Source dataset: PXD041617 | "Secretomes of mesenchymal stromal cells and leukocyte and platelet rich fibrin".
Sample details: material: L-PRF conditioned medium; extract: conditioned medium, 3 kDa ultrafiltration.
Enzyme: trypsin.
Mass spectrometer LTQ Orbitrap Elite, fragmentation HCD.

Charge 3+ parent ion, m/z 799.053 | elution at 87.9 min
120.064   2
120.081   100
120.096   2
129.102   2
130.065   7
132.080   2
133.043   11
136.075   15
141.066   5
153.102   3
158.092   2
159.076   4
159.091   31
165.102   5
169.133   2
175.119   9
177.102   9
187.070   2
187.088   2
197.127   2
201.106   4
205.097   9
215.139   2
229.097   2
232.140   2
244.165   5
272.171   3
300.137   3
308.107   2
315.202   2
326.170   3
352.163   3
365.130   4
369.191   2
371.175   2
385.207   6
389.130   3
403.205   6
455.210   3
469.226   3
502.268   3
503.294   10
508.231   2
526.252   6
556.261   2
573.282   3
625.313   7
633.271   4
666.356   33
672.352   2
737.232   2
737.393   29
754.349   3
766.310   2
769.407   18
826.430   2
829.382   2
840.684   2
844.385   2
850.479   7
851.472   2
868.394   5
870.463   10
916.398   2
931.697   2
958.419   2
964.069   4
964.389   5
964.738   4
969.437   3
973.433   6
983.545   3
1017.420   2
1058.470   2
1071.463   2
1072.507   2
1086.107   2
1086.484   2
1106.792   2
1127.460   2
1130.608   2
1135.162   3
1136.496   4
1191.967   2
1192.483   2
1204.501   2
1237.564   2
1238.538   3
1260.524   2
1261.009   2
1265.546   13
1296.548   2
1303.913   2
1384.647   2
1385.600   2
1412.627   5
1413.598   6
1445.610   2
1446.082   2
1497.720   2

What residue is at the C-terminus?
Lysine [K].

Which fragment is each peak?
244.165 -> y2 +PK, 315.202 -> y3 +A, 573.282 -> y5 +EE, 672.352 -> y6 +V, 769.407 -> y7 +P, 385.207 -> y7++, 870.463 -> y8 +T, 983.545 -> y9 +L, 1130.608 -> y10 +F, 844.385 -> b8, 973.433 -> b9 +E, 1136.496 -> b10 +Y, 1265.546 -> b11 +E, 633.271 -> b11++, 1412.627 -> b12 +F, 129.102 -> y1-H2O, 556.261 -> y5-NH3, 754.349 -> b13-H2O++, 326.170 -> int(PVE), 455.210 -> int(PVEE), 526.252 -> int(PVEEA), 120.081 -> immonium F, 136.075 -> immonium Y

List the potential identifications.
1. GSYGPRPEEYEFLTPVEEAPK, probability 0.99

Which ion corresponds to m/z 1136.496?
The peak at m/z 1136.496 comes from b10, that is, the first 10 residues (GSYGPRPEEY), charge 1+.